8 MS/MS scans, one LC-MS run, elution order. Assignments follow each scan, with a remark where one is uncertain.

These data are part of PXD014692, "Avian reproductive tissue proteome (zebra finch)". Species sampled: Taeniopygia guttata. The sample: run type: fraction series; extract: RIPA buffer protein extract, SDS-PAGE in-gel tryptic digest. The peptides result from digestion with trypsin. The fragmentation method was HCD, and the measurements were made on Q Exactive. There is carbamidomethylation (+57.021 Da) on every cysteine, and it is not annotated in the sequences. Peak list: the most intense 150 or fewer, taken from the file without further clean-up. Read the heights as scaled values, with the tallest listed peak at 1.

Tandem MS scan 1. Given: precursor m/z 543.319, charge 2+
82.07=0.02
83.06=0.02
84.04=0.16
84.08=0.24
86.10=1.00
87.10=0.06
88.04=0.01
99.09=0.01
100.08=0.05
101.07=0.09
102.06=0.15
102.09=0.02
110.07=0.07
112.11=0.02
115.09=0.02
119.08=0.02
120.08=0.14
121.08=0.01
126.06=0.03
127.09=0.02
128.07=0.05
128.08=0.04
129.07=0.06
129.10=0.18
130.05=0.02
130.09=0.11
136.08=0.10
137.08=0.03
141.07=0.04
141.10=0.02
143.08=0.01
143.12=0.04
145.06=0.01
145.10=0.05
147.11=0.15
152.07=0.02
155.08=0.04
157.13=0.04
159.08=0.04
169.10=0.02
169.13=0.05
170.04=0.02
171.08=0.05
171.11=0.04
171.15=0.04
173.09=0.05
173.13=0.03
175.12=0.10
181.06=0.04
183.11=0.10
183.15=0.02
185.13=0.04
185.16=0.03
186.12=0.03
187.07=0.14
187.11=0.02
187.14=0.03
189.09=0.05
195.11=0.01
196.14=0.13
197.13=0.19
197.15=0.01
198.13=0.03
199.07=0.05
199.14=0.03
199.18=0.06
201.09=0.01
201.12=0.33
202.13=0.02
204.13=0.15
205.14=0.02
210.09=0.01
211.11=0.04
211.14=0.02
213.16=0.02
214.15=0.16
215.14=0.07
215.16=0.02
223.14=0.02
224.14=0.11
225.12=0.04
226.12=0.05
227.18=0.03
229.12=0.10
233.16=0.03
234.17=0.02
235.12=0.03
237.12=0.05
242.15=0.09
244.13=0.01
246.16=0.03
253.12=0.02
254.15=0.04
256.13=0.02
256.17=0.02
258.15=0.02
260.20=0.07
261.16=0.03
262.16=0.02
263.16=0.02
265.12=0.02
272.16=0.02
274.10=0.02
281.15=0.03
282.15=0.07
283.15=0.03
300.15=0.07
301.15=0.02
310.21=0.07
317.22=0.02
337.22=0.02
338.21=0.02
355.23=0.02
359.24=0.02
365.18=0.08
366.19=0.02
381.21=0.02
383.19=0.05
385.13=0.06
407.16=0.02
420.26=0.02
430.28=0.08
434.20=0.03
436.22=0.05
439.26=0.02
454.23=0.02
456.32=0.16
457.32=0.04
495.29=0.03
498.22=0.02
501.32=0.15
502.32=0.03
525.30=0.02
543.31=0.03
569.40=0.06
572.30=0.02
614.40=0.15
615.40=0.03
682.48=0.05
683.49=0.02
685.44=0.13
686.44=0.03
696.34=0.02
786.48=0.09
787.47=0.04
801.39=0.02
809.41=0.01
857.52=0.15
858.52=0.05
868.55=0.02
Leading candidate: ESGELLPVLK with an M+1 precursor (confidence 0.85)
Cleavages seen: 7 of 9
Peak annotations: 84.04 immonium E-H2O, 84.08 immonium K-NH3, 86.10 immonium L/I, 87.10 immonium L/I 13C, 102.06 a1, 129.10 y1-H2O, 130.09 y1-NH3, 147.11 y1, 189.09 a2, 199.07 b2-H2O, 260.20 y2, 274.10 b3, 300.15 internal GEL, 310.21 internal LPV, 385.13 b4-H2O, 456.32 y4, 457.32 y4 13C, 498.22 b5-H2O, 569.40 y5, 682.48 y6, 683.49 y6 13C, 868.55 y8

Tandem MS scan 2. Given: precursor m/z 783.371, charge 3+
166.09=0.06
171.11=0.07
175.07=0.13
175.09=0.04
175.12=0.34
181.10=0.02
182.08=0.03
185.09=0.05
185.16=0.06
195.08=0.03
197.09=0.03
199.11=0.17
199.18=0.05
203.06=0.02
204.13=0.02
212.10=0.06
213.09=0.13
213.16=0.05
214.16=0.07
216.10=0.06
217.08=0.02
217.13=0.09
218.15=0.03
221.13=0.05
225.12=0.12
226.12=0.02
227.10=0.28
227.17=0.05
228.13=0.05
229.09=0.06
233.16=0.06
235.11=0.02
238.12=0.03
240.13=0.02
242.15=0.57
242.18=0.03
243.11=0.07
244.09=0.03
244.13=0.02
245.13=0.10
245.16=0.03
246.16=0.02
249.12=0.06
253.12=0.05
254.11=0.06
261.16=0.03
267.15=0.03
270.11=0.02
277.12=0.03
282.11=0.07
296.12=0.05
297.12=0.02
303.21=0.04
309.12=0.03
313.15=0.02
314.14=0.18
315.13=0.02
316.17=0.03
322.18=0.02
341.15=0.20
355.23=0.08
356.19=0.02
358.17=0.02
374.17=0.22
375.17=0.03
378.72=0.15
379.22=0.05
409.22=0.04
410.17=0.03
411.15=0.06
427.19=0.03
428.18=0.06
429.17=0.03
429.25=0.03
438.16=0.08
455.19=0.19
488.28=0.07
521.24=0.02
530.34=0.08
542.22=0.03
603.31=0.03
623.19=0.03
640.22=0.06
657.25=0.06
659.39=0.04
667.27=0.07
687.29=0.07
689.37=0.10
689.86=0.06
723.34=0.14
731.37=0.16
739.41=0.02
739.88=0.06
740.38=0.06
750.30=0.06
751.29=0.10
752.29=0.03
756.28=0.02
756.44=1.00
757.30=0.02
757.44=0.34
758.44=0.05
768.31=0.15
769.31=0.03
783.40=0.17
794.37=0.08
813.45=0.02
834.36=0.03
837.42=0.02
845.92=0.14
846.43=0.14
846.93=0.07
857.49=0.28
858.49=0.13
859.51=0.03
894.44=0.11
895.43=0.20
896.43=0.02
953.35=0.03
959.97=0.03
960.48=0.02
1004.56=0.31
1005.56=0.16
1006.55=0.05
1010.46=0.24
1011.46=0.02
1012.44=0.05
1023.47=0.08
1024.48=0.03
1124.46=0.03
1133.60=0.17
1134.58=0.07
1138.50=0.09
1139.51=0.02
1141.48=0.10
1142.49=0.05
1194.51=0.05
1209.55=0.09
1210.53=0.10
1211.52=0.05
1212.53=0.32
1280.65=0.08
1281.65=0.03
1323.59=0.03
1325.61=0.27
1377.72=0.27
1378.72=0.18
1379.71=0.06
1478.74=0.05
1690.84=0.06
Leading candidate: DSPENNPDTPFEFTPENLKR with an M+1 precursor (confidence 0.95)
Cleavages seen: 14 of 19
From protein: NADH dehydrogenase [ubiquinone] flavoprotein 2, mitochondrial (NDUFV2, B5G0Q5)
Location: 38-57
Peak annotations: 175.07 a2, 175.12 y1, 203.06 b2, 282.11 b3-H2O, 296.12 internal SPE-H2O, 303.21 y2, 314.14 internal SPE, 341.15 internal PEN, 374.17 internal PFE, 378.72 y6(2+), 379.22 y6(2+) 13C, 411.15 b4-H2O, 428.18 internal SPEN, 429.17 b4, 429.25 y7(2+), 455.19 internal PENN, 521.24 internal PFEF, 530.34 y4, 640.22 b6-NH3, 657.25 b6, 659.39 y5, 667.27 internal PENNPD, 687.29 internal PDTPFE, 689.37 y11(2+), 731.37 y12-NH3(2+), 739.41 y6-NH3, 739.88 y12(2+), 740.38 y12(2+) 13C, 756.44 y6, 757.44 y6 13C, 758.44 y6 13C2, 837.42 y14-NH3(2+), 845.92 y14(2+), 846.43 y14(2+) 13C, 846.93 y14(2+) 13C2, 857.49 y7, 858.49 y7 13C, 894.44 y15-NH3(2+), 953.35 b9-NH3, 959.97 y16(2+), 960.48 y16(2+) 13C, 1004.56 y8, 1005.56 y8 13C, 1133.60 y9, 1280.65 y10, 1281.65 y10 13C, 1377.72 y11, 1378.72 y11 13C, 1478.74 y12, 1690.84 y14

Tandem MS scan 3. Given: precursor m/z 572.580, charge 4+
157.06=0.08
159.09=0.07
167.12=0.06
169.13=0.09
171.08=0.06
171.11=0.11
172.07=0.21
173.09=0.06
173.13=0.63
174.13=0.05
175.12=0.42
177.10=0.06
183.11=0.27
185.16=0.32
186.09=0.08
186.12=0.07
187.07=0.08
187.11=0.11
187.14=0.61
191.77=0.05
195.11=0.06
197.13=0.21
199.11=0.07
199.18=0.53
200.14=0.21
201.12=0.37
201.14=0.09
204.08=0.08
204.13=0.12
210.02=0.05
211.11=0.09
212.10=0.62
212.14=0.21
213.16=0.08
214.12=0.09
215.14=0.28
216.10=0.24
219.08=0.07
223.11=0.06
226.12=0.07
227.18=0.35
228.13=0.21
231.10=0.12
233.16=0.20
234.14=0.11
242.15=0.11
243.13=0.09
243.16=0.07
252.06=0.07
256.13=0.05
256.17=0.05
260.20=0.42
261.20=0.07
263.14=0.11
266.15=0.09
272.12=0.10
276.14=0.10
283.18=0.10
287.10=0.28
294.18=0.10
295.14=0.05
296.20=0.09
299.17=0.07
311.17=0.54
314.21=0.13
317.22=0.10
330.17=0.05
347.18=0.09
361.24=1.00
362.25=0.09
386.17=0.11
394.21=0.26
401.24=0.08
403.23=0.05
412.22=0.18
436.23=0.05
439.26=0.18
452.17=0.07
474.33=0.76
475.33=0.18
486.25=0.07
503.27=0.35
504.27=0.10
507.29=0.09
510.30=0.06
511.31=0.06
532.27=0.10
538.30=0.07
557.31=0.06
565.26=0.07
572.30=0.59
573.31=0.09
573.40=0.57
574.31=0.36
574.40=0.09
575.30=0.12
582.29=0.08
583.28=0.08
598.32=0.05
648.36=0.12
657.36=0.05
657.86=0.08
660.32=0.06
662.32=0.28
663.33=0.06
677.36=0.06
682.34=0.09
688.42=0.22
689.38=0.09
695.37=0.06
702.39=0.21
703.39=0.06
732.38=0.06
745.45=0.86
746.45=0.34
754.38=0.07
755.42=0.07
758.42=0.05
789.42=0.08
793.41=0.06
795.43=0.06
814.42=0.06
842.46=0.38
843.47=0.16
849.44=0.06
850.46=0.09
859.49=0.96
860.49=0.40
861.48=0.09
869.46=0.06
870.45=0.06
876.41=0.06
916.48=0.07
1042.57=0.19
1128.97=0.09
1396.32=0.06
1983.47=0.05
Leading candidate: KM[Oxidation]AGVAKPNVTISINGDVITIK with an M+2 precursor (confidence 0.98)
Cleavages seen: 13 of 21
From protein: Fatty acid binding protein 4 (LOC100223994, H0ZN48)
Location: 32-53
Peak annotations: 212.14 b2-CH4SO, 228.13 internal AGV, 243.13 b5-H2O(2+), 260.20 y2, 261.20 y2 13C, 272.12 internal GDV, 276.14 b2, 283.18 b3-CH4SO, 287.10 internal NGD, 296.20 internal VTI-H2O, 299.17 internal AGVA, 311.17 internal PNV, 314.21 internal VTI, 347.18 b3, 361.24 y3, 362.25 y3 13C, 386.17 internal NGDV, 401.24 internal VTIS, 439.26 b5-CH4SO, 474.33 y4, 475.33 y4 13C, 503.27 b5, 504.27 b5 13C, 510.30 b6-CH4SO, 557.31 b11(2+), 574.31 b6, 648.36 b13-H2O(2+), 657.36 b13(2+), 657.86 b13(2+) 13C, 688.42 y6, 702.39 b7, 703.39 b7 13C, 745.45 y7, 746.45 y7 13C, 842.46 y8-NH3, 843.47 y8-NH3 13C, 859.49 y8, 860.49 y8 13C, 861.48 y8 13C2, 1042.57 y10-NH3

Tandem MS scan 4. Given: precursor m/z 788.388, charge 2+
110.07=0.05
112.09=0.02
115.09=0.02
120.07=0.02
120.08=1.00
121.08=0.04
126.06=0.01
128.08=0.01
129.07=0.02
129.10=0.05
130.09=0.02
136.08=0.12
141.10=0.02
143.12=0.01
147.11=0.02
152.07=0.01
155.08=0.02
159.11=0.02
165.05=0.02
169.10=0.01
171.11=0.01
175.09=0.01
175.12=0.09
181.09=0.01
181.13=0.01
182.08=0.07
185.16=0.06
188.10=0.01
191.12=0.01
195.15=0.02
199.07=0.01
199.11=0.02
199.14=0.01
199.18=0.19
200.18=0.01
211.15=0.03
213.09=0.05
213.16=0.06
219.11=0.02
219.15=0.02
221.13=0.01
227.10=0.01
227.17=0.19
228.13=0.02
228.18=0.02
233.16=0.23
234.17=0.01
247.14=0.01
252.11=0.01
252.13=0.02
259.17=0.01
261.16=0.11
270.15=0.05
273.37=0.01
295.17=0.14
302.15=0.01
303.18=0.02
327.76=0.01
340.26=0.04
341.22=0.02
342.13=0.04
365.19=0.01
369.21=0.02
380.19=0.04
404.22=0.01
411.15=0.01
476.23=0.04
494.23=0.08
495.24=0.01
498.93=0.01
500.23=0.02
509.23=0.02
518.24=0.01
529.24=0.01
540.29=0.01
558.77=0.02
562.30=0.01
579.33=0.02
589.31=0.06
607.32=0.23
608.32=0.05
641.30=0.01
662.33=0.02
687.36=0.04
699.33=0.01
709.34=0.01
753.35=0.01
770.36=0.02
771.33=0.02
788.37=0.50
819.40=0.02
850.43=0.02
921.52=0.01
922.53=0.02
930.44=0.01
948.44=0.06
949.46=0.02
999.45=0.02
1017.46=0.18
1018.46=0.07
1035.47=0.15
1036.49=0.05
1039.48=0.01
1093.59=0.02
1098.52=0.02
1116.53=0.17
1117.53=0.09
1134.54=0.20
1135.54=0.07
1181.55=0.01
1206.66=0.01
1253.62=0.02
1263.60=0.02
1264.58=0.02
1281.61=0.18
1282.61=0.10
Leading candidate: ELHNLPDESVFIY (confidence 0.99)
Cleavages seen: 9 of 12
From protein: Thioredoxin domain-containing protein 17 (B5G017)
Location: 55-67
Peak annotations: 110.07 immonium H, 120.08 immonium F, 121.08 immonium F 13C, 136.08 immonium Y, 182.08 y1, 211.15 internal LP, 213.09 internal PD, 219.15 internal VF-CO, 228.13 internal NL, 233.16 internal FI-CO, 234.17 internal FI-CO 13C, 247.14 internal VF, 252.11 internal HN, 261.16 internal FI, 295.17 y2, 342.13 internal PDE, 365.19 internal LHN, 380.19 b3, 476.23 b4-H2O, 494.23 b4, 495.24 b4 13C, 509.23 b9-H2O(2+), 518.24 b9(2+), 558.77 b10-H2O(2+), 579.33 a5, 589.31 b5-H2O, 607.32 b5, 608.32 b5 13C, 641.30 b11(2+), 687.36 b6-NH3, 819.40 b7, 930.44 b8-H2O, 948.44 b8, 1017.46 b9-H2O, 1018.46 b9-H2O 13C, 1035.47 b9, 1116.53 b10-H2O, 1117.53 b10-H2O 13C, 1134.54 b10, 1135.54 b10 13C, 1253.62 a11, 1263.60 b11-H2O, 1264.58 b11-NH3, 1281.61 b11, 1282.61 b11 13C

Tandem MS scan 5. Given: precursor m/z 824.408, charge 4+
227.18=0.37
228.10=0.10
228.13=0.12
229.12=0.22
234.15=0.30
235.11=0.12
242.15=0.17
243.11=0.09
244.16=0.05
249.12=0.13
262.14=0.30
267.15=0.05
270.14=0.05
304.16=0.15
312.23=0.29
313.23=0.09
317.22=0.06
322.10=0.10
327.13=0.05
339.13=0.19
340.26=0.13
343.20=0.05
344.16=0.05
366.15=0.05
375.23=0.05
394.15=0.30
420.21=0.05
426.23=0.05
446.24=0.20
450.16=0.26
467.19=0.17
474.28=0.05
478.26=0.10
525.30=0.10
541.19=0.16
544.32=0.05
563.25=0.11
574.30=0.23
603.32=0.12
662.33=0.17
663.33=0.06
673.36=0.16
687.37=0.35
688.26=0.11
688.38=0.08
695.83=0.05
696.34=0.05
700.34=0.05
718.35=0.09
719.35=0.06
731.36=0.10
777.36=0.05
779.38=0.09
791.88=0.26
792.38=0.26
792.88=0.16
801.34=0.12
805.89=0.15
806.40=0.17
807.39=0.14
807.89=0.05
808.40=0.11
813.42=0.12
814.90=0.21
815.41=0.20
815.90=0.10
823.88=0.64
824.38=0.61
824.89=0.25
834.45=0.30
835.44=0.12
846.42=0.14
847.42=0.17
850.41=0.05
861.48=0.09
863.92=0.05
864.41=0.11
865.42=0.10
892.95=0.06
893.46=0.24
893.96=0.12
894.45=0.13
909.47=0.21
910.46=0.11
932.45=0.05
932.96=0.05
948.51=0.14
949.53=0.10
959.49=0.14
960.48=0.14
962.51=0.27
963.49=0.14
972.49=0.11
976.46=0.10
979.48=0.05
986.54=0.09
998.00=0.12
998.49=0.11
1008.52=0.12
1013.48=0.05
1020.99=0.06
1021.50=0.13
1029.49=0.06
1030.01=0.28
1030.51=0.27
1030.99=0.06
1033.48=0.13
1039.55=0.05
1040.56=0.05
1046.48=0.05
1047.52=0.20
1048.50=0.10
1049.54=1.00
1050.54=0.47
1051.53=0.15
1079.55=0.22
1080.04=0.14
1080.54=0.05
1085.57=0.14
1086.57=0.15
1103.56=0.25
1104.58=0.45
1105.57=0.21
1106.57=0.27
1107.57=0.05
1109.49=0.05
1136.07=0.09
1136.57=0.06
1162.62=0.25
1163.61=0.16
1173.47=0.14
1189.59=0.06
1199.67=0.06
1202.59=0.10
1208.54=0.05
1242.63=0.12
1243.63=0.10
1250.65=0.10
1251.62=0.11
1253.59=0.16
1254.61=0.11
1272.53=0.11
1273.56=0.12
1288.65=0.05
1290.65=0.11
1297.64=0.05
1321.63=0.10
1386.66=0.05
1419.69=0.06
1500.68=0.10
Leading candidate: DIQNTQCLLNVEHLGPGCPHVTLQFADSK with an M+3 precursor (confidence 0.45)
Peak annotations: 229.12 b2, 234.15 y2, 420.21 y4, 446.24 y8-H2O(2+), 700.34 b6, 807.39 y15(2+), 807.89 y15(2+) 13C, 808.40 y7, 863.92 y16(2+), 909.47 y8, 932.45 y17(2+), 1008.52 y9, 1242.63 y11, 1243.63 y11 13C

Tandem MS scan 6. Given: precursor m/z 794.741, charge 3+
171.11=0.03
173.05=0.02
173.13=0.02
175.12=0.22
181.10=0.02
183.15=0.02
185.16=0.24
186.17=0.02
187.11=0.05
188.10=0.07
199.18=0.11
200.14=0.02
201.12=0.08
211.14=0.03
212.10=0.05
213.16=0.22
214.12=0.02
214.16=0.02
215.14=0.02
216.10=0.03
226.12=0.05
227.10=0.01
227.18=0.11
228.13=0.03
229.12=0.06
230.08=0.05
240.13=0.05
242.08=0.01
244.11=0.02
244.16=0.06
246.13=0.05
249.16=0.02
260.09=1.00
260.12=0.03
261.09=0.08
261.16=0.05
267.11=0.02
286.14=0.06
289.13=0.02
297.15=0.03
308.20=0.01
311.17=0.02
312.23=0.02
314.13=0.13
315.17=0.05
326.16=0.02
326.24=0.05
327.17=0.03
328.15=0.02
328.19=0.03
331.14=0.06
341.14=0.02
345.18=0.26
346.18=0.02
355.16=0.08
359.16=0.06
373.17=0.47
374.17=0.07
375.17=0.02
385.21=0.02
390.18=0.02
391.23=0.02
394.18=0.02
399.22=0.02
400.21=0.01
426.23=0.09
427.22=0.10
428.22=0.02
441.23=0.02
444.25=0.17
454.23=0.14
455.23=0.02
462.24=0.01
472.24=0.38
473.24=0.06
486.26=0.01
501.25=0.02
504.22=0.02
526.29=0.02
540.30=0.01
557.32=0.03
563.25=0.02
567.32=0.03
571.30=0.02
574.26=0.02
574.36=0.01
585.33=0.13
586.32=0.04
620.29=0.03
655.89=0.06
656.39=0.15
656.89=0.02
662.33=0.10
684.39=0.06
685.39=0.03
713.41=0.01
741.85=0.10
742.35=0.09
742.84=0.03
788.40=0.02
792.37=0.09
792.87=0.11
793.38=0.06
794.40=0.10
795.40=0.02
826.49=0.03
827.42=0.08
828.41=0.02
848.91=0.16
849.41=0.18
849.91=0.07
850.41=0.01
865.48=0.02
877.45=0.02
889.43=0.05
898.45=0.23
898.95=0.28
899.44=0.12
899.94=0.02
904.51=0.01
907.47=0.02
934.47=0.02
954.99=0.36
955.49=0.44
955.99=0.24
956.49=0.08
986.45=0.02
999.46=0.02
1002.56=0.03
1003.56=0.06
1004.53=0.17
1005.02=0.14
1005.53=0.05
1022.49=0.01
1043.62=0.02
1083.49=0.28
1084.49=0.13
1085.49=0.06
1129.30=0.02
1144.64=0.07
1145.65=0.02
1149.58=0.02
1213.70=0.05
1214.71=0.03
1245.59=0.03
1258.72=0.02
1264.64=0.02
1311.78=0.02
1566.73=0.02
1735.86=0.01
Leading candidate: SGDLVIVLTGWRPGSGYTNTMR with an M+2 precursor (confidence 0.99)
Cleavages seen: 11 of 21
From protein: Pyruvate kinase (PKM, A0A674HRJ9)
Location: 549-570
Peak annotations: 173.05 internal GD, 175.12 y1, 185.16 internal LV-CO, 186.17 internal LV-CO 13C, 201.12 internal DL-CO, 213.16 internal LV, 214.16 internal LV 13C, 215.14 internal LT, 229.12 internal DL, 242.08 b3-H2O, 244.11 internal GW, 260.09 b3, 261.09 b3 13C, 286.14 internal GDL, 289.13 y2-NH3, 312.23 internal VIV, 326.24 internal LVI, 328.19 internal DLV, 345.18 a4, 346.18 a4 13C, 355.16 b4-H2O, 373.17 b4, 374.17 b4 13C, 385.21 internal GDLV, 390.18 y3-NH3, 400.21 internal GWR, 444.25 a5, 454.23 b5-H2O, 455.23 b5-H2O 13C, 472.24 b5, 473.24 b5 13C, 504.22 y4-NH3, 567.32 b6-H2O, 585.33 b6, 620.29 y11(2+), 684.39 b7, 685.39 b7 13C, 741.85 y13(2+), 742.35 y13(2+) 13C, 742.84 y13(2+) 13C2, 788.40 p-NH3(3+), 792.37 y14(2+), 792.87 y14(2+) 13C, 793.38 y14(2+) 13C2, 848.91 y15(2+), 849.41 y15(2+) 13C, 849.91 y15(2+) 13C2, 850.41 y15(2+) 13C3, 889.43 y16-H2O(2+), 898.45 y16(2+), 898.95 y16(2+) 13C, 954.99 y17(2+), 955.49 y17(2+) 13C, 955.99 y17(2+) 13C2, 956.49 y17(2+) 13C3, 986.45 y9, 1004.53 y18(2+), 1083.49 y10, 1084.49 y10 13C, 1085.49 y10 13C2, 1566.73 y14-NH3

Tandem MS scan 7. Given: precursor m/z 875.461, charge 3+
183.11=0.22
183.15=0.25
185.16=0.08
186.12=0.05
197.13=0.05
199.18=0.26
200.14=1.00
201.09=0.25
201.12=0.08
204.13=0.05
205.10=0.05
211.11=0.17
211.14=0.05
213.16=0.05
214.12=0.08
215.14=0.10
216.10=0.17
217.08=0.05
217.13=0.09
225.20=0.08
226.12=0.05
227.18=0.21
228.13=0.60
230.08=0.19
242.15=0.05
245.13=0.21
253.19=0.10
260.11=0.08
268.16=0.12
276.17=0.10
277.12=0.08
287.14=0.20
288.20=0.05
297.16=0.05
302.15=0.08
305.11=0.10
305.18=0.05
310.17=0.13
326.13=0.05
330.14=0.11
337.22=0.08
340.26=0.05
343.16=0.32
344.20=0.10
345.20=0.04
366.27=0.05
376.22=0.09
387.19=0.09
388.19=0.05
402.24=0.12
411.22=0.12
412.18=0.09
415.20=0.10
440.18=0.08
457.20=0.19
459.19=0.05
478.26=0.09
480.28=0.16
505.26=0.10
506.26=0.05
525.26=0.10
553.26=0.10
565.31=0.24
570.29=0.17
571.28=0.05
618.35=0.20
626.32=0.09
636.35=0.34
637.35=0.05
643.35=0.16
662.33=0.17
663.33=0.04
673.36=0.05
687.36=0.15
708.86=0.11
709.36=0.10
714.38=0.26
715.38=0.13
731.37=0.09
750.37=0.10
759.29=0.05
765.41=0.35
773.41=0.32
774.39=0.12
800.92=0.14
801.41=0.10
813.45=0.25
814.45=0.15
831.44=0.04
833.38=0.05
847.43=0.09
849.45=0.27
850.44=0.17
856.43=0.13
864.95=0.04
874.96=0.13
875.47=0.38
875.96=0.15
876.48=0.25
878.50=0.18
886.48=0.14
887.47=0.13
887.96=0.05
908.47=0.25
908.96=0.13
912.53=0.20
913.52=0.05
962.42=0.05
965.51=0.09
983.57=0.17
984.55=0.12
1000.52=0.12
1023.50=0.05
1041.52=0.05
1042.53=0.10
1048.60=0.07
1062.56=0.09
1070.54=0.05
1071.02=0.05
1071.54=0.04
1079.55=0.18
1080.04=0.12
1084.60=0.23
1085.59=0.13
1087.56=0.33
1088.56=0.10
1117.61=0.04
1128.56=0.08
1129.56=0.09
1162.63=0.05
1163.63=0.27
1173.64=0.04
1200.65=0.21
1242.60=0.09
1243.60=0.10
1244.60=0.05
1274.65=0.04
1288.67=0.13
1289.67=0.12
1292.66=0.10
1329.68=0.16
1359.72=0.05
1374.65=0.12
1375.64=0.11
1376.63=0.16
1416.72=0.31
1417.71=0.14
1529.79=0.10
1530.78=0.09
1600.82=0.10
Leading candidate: FKETPFVPIGM[Oxidation]AGFTAVVAYGLYK with an M+2 precursor (confidence 0.85); FKETPFVP[Oxidation]IGMAGFTAVVAYGLYK with an M+2 precursor (confidence 0.05)
The site of the modification is ambiguous.
Cleavages seen: 13 of 23
From protein: HIG1 hypoxia inducible domain family member 1A (HIGD1A, A0A674GF43)
Location: 67-90
Peak annotations for the leading candidate: 276.17 b2, 310.17 y2, 388.19 b3-NH3, 480.28 y4, 626.32 y5-NH3, 636.35 y12-NH3(2+), 643.35 y5, 714.38 y6, 750.37 b6, 813.45 y7, 814.45 y7 13C, 831.44 b7-H2O, 847.43 b16-NH3(2+), 849.45 b7, 887.47 y17(2+), 912.53 y8, 983.57 y9, 1084.60 y10, 1288.67 y12, 1289.67 y12 13C, 1359.72 y13, 1374.65 b13-NH3

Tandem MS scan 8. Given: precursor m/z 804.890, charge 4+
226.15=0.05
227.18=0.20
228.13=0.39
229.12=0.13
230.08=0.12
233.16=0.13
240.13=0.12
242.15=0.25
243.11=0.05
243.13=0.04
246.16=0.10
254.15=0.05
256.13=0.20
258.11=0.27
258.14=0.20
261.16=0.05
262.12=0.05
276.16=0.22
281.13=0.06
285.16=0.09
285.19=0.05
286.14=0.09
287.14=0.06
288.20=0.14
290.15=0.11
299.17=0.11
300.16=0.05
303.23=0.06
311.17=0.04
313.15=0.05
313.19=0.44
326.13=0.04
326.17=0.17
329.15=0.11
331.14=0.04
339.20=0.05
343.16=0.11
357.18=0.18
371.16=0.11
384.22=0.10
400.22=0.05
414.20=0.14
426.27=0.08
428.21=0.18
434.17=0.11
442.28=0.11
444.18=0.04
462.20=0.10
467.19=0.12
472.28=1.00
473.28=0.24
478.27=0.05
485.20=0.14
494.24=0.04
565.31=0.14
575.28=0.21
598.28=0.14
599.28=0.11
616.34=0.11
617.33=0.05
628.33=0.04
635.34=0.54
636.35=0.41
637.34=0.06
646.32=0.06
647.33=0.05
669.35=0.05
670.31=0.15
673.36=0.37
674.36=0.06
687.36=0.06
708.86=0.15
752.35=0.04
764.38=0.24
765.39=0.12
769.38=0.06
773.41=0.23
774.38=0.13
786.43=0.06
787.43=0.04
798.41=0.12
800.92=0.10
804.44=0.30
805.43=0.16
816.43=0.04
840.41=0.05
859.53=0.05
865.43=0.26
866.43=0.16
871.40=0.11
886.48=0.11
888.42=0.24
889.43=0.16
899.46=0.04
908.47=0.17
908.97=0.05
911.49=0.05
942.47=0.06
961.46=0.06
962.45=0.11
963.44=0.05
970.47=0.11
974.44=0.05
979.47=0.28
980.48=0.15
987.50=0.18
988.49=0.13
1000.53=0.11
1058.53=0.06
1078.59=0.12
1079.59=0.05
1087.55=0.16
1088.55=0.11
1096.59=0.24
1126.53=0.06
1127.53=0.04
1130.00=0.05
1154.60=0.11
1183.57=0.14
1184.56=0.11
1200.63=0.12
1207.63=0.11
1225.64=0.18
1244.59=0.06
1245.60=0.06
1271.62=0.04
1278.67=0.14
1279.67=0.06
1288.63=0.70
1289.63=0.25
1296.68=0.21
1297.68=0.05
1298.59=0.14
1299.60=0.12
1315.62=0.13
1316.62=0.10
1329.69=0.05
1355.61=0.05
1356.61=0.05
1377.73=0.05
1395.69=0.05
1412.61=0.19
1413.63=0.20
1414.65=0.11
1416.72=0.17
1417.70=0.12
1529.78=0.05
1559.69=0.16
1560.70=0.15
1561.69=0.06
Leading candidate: AFAGDIANQVAADAVQIFGGN[Deamidated]GFNTEYPVEK with an M+2 precursor (confidence 0.90)
Cleavages seen: 21 of 30
From protein: Geranylgeranyl transferase type-2 subunit beta (RABGGTB, H0ZJL8)
Location: 361-391
Peak annotations: 230.08 internal GGN[Deamidated], 242.15 internal VAA, 258.11 internal AAD, 258.14 y2-H2O, 262.12 internal FGG, 276.16 y2, 286.14 internal GDI, 290.15 b3, 299.17 internal IAN, 300.16 internal DIA, 326.17 internal PVE, 329.15 internal AADA, 357.18 internal AGDI, 414.20 internal DIAN, 434.17 internal N[Deamidated]GFN, 444.18 b5-H2O, 462.20 b5, 472.28 y4, 473.28 y4 13C, 575.28 b6, 617.33 y5-H2O, 635.34 y5, 636.35 y5 13C, 646.32 b7, 647.33 b7 13C, 764.38 y6, 765.39 y6 13C, 865.43 y7, 871.40 b9-NH3, 888.42 b9, 889.43 b9 13C, 961.46 y8-H2O, 962.45 y8-NH3, 963.44 y8-NH3 13C, 970.47 b10-NH3, 979.47 y8, 980.48 y8 13C, 987.50 b10, 988.49 b10 13C, 1058.53 b11, 1126.53 y9, 1127.53 y9 13C, 1183.57 y10, 1244.59 b13, 1245.60 b13 13C, 1298.59 y11, 1299.60 y11 13C, 1315.62 b14, 1316.62 b14 13C, 1355.61 y12, 1356.61 y12 13C, 1412.61 y13, 1559.69 y14, 1560.70 y14 13C, 1561.69 y14 13C2